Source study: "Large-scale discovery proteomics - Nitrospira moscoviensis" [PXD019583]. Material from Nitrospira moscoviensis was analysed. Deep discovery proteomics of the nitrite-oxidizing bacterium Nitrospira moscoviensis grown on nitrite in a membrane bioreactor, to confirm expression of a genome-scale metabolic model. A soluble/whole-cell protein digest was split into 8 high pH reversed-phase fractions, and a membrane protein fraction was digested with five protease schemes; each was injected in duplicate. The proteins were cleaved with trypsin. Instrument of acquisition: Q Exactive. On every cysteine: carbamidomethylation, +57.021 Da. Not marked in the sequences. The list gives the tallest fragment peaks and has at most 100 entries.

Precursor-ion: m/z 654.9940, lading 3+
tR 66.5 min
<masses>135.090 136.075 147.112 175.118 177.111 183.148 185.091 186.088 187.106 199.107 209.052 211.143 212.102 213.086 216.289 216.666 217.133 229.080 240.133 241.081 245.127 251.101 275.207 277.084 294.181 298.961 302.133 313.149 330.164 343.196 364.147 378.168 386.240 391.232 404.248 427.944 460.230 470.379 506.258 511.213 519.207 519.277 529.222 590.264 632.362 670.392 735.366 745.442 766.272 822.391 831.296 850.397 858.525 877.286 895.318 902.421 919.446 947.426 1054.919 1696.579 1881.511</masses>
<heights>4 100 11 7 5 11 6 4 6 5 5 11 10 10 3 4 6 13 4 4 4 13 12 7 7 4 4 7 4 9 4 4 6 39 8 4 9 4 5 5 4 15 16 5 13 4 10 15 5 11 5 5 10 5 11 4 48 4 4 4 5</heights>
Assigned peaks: 147.11 [y1] | 275.21 [y2] | 404.25 [y3] | 519.28 [y4] | 632.36 [y5] | 745.44 [y6] | 858.53 [y7] | 277.08 [b2] | 766.27 [b6] | 895.32 [b7] | 386.24 [y3-H2O] | 213.09 [b2-CH4SO]
Peptide call: M[Oxidation]ECSLEEPLILIN[Deamidated]EKK
Chance of being right: 0.99
Monoisotopic mass: 1961.9690 Da | Explained intensity: 21% | Protein match: Chaperonin GroEL (groEL, A0A0K2G9S5) | Protein positions: 210-225 | Protein's organism: Nitrospira moscoviensis | Observed mass: 1961.960 Da